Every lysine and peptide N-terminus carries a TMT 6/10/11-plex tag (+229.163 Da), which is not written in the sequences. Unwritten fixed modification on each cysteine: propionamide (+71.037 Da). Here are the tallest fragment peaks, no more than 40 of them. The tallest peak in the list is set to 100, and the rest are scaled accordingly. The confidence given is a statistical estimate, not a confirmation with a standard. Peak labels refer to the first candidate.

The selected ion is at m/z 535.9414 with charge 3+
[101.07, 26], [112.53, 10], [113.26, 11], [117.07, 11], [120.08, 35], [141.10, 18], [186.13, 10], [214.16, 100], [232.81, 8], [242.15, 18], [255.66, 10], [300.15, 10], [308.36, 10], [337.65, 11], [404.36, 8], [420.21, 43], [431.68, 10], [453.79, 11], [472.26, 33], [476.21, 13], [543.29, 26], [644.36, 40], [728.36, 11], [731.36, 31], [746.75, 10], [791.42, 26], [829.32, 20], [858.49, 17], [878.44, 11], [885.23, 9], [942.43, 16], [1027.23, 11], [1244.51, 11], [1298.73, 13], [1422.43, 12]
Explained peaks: {"472.26": "y4+", "543.29": "y5+ +A", "728.36": "y7+ +GQ", "644.36": "b4+", "791.42": "b5+ +F", "878.44": "b6+ +S", "101.07": "Imm-Q", "120.08": "Imm-F"}
Best match: EDLGFSGQAPAER (confidence 90%)
Formula: C66[13C]4H109N18[15N]O24 | Theoretical neutral mass: 1604.7997 Da | Precursor error: +1.6 ppm | Explained intensity: 31% | Cleavages seen: 5 of 12 | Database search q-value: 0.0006 | Species: Mus musculus | Residues whose order the peaks leave open: E1-G4, G7-Q8, P10-R13

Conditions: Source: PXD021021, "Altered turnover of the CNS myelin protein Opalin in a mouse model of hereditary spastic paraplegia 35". Organism: Mus musculus. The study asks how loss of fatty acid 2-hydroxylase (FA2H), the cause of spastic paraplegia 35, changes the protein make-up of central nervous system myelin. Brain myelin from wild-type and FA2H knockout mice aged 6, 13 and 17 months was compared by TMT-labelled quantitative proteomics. The protease here was trypsin. Note that the instrument was LTQ Orbitrap Velos. These are deconvoluted peaks, so an ion of higher charge, the precursor included, can appear at its 1+ m/z.